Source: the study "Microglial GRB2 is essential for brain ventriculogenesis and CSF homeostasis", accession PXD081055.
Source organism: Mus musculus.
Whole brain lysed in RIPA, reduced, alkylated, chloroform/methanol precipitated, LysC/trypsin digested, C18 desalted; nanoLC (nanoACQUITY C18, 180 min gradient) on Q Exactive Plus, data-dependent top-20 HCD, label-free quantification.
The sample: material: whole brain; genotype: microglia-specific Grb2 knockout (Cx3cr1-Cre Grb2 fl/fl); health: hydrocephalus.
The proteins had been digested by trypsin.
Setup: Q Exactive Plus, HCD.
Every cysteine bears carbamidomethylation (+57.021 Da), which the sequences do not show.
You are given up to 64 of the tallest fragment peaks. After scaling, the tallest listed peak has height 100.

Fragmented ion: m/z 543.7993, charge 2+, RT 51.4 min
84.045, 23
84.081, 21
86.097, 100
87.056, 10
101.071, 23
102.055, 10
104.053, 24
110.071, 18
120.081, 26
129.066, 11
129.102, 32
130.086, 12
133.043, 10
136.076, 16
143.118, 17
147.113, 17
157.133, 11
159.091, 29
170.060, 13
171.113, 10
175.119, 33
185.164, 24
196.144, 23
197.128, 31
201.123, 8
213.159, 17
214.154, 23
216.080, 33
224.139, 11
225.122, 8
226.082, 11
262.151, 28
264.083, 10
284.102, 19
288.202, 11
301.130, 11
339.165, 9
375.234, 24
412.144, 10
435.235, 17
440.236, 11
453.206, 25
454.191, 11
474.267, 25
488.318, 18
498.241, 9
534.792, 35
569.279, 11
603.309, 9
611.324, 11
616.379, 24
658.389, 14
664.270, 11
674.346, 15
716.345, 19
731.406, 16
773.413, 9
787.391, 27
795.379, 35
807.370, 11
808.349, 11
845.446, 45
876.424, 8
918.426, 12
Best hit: QLNDQLISR
Chance of being right: 0.90
Runners-up: QINDIQLSR (confidence 0.10)
The evidence is split between these peptides.
PTMs: none
Molecular formula: C45H79N15O16
Error: +1.0 ppm
Matched intensity: 38%
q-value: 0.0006
Taxon: Mus musculus
Stretches of unproven order: Q1-L2
Identified fragments under the best match: 175.119 -> y1, 262.151 -> y2, 375.234 -> y3, 488.318 -> y4, 616.379 -> y5, 731.406 -> y6, 845.446 -> y7, 224.139 -> b2-H2O, 225.122 -> b2-NH3, 339.165 -> b3-NH3, 453.206 -> b4-H2O, 454.191 -> b4-NH3, 101.071 -> a1, 214.154 -> a2, 534.792 -> parent-H2O^2, 84.045 -> imm(Q-NH3), 86.097 -> imm(L/I), 87.056 -> imm(N)